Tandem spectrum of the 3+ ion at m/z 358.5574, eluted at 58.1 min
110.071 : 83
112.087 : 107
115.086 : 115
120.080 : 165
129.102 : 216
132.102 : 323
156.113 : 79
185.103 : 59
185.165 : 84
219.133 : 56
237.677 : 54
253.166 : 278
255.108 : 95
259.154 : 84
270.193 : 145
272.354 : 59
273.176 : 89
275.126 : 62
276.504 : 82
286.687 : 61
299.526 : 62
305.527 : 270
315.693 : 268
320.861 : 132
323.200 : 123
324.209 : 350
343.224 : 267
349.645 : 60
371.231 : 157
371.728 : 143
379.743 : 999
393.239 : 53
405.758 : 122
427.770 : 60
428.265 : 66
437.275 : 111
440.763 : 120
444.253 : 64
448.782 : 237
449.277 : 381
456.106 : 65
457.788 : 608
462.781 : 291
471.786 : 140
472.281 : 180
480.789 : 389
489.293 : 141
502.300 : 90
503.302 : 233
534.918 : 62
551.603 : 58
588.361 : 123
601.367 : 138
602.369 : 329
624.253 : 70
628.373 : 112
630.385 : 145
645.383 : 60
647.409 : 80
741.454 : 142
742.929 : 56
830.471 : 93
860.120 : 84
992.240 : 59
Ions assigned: 132.10 (y1 +L) | 219.13 (y2 +S) | 480.79 (y8²⁺) | 320.86 (y8³⁺) | 270.19 (b2 +IR) | 630.39 (b5 +FGR) | 315.69 (b5²⁺) | 379.74 (b6²⁺ +K) | 428.27 (b7²⁺ +P) | 471.79 (b8²⁺ +S) | 472.28 (y8-NH3²⁺) | 253.17 (b2-NH3) | 741.45 (b6-NH3) | 371.23 (b6-NH3²⁺) | 462.78 (b8-H2O²⁺) | 489.29 (internal FGRK) | 112.09 (imm. R-NH3) | 120.08 (imm. F)
Peptide call: IRFGRKPSL
Chance of being right: 0.99
Not ruled out: none
Modified residues: none
Molecular formula: C49H84N16O11
Theoretical neutral mass: 1072.6505 Da
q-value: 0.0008
Source protein: Phosphatidylinositol 3,4,5-trisphosphate-dependent Rac exchanger 1 protein (PREX1, Q8TCU6)
Residues: 994-1002
Protein's organism: Homo sapiens
Neutral mass: 1072.650 Da
Residues the ladder does not order: F3-R5

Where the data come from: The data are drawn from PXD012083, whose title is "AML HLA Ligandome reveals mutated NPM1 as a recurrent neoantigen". The sample was prepared from Homo sapiens. The sample: material: peripheral blood mononuclear cells; clinical group: acute myeloid leukemia; extract: HLA-bound peptides (immunoprecipitation). Peptides analyzed as is, no protease digest. The experiment used HCD for fragmentation.